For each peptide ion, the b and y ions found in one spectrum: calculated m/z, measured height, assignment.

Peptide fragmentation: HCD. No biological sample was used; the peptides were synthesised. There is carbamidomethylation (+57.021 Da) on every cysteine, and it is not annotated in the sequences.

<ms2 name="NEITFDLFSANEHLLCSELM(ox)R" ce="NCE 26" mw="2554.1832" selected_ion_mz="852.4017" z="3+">
<moz>175.119 244.093 357.177 458.225 651.313 709.332 720.320 744.850 788.366 811.344 833.404 861.901 918.443 924.428 975.956 1037.512 1049.490 1100.014 1156.556 1174.571</moz>
<rel>2 80 45 16 2 4 2 8 22 6 4 30 18 6 36 4 41 100 44 5</rel>
<ann>"y1" "b2" "b3" "b4" "y5" "y11^2" "b6" "y12^2" "y13^2" "y6" "b7" "y14^2" "y15^2" "y7" "y16^2" "y8" "y17^2" "y18^2" "y19^2" "y9"</ann>
</ms2>

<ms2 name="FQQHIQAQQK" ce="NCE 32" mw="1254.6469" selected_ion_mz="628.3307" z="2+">
<moz>147.113 275.171 276.134 403.230 404.193 426.738 474.267 541.252 602.326 654.336 715.410 782.394 852.469 980.527</moz>
<rel>45 32 100 14 27 23 41 23 68 45 77 36 100 41</rel>
<ann>"y1" "y2" "b2" "y3" "b3" "y7^2" "y4" "b4" "y5" "b5" "y6" "b6" "y7" "y8"</ann>
</ms2>

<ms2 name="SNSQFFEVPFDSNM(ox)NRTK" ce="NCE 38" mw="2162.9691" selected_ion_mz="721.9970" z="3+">
<moz>147.113 202.082 289.114 404.262 417.173 433.711 491.225 518.305 564.759 613.285 662.819 665.340 779.383 866.415 981.442 1128.510 1225.563 1324.631</moz>
<rel>3 100 41 4 7 8 7 12 12 68 9 4 3 34 33 18 68 3</rel>
<ann>"y1" "b2" "b3" "y3" "b4" "y7^2" "y8^2" "y4" "y9^2" "y10^2" "y11^2" "y5" "y6" "y7" "y8" "y9" "y10" "y11"</ann>
</ms2>

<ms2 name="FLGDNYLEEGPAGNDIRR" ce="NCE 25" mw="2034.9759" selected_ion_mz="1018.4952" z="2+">
<moz>175.119 261.160 444.304 478.257 663.842 745.373 802.395 859.908 888.419 952.441 955.507 1081.484 1084.549 1138.505 1592.686 1861.871</moz>
<rel>11 1 20 2 2 2 100 2 7 4 19 8 11 2 9 3</rel>
<ann>"y1" "b2" "y3" "y9^2" "y12^2" "y13^2" "y14^2" "y15^2" "y16^2" "b8" "y9" "b9" "y10" "b10" "b15" "b17"</ann>
</ms2>

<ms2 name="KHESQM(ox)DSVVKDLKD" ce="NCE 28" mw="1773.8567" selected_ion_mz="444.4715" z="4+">
<moz>134.045 241.622 262.140 266.161 305.651 309.676 340.185 359.211 375.224 379.169 389.197 395.204 408.745 431.883 436.682 452.261 460.894 467.554 480.198 482.236 490.251 505.249 509.774 529.732 547.947 549.595 579.266 583.292 610.294 618.346 647.321 700.827 717.414 757.369 959.389 1058.457</moz>
<rel>96 22 33 22 15 30 4 33 70 7 7 19 7 11 37 41 22 56 63 15 81 11 78 56 19 15 15 100 11 78 4 15 26 11 7 7</rel>
<ann>"y1" "b4^2" "y2" "b2" "b5^2" "y5^2" "y9^3" "y6^2" "y3" "b6^2" "y10^3" "b3" "y7^2" "y11^3" "b7^2" "y8^2" "y12^3" "b12^3" "b8^2" "b4" "y4" "b13^3" "y9^2" "b9^2" "b14^3" "y14^3" "b10^2" "y10^2" "b5" "y5" "y11^2" "b12^2" "y6" "b13^2" "b8" "b9"</ann>
</ms2>

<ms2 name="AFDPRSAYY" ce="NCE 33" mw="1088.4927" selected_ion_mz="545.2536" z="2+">
<moz>182.081 219.113 334.140 345.145 659.315 674.326 745.363 756.367 871.394 908.426</moz>
<rel>22 11 5 4 1 2 9 100 8 9</rel>
<ann>"y1" "b2" "b3" "y2" "y5" "b6" "b7" "y6" "y7" "b8"</ann>
</ms2>

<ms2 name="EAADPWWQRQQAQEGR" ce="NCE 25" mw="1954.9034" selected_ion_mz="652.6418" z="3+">
<moz>201.087 232.140 272.124 387.151 486.752 489.242 550.781 560.279 643.821 688.337 736.861 785.387 816.396 842.901 878.419 913.938</moz>
<rel>7 2 2 5 10 4 24 7 38 2 10 100 2 13 18 2</rel>
<ann>"b2" "y2" "b3" "b4" "y8^2" "y4" "y9^2" "y5" "y10^2" "y6" "y11^2" "y12^2" "y7" "y13^2" "y14^2" "y15^2"</ann>
</ms2>

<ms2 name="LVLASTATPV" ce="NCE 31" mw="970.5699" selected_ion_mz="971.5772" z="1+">
<moz>213.160 215.139 316.187 326.244 387.224 397.281 484.313 585.361 656.398 757.445</moz>
<rel>86 96 25 100 11 98 23 23 27 26</rel>
<ann>"b2" "y2" "y3" "b3" "y4" "b4" "b5" "b6" "b7" "b8"</ann>
</ms2>

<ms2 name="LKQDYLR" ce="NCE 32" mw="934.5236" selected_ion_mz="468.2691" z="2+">
<moz>175.119 242.186 288.203 370.245 411.727 451.266 566.293 694.352 822.447</moz>
<rel>12 12 3 5 35 23 25 100 8</rel>
<ann>"y1" "b2" "y2" "b3" "y6^2" "y3" "y4" "y5" "y6"</ann>
</ms2>

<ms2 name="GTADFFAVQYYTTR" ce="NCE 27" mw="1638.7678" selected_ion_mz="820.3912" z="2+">
<moz>159.076 175.119 230.114 276.167 345.140 377.214 492.209 540.278 574.790 639.277 648.325 703.341 710.314 809.383 831.400 930.468 937.441 1001.505 1100.505 1148.573 1295.642 1410.669 1481.706</moz>
<rel>12 6 3 8 27 24 25 27 2 11 2 41 11 6 85 72 2 100 2 75 20 10 3</rel>
<ann>"b2" "y1" "b3" "y2" "b4" "y3" "b5" "y4" "y9^2" "b6" "y10^2" "y5" "b7" "b8" "y6" "y7" "b9" "y8" "b10" "y9" "y10" "y11" "y12"</ann>
</ms2>

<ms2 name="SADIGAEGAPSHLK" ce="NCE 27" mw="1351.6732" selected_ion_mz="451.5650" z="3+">
<moz>147.113 159.076 260.197 274.103 291.174 326.692 355.203 387.187 397.256 419.725 444.209 455.243 483.754 515.246 540.296 581.341 597.809 633.328 644.289 652.378 701.310 709.399 838.442 909.479 966.500</moz>
<rel>6 47 5 48 31 2 3 5 6 7 6 5 35 9 14 100 18 4 1 11 11 52 24 6 29</rel>
<ann>"y1" "b2" "y2" "b3" "y5^2" "y6^2" "y7^2" "b4" "y3" "y8^2" "b5" "y9^2" "y10^2" "b6" "y11^2" "y5" "y12^2" "y13^2" "b7" "y6" "b8" "y7" "y8" "y9" "y10"</ann>
</ms2>

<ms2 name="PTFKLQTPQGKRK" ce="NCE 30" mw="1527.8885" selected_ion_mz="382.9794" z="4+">
<moz>147.113 199.108 244.669 294.181 303.214 346.176 357.224 395.247 407.748 408.734 431.309 444.270 471.778 474.271 477.953 488.330 528.320 592.367 616.389 665.901 713.442 814.489 942.548</moz>
<rel>56 16 6 8 10 8 67 21 41 7 5 31 23 6 72 59 100 94 25 14 74 22 9</rel>
<ann>"y1" "b2" "y4^2" "b5^2" "y2" "b3" "y6^2" "y10^3" "y7^2" "b7^2" "y3" "y11^3" "y8^2" "b4" "y12^3" "y4" "y9^2" "y10^2" "y5" "y11^2" "y6" "y7" "y8"</ann>
</ms2>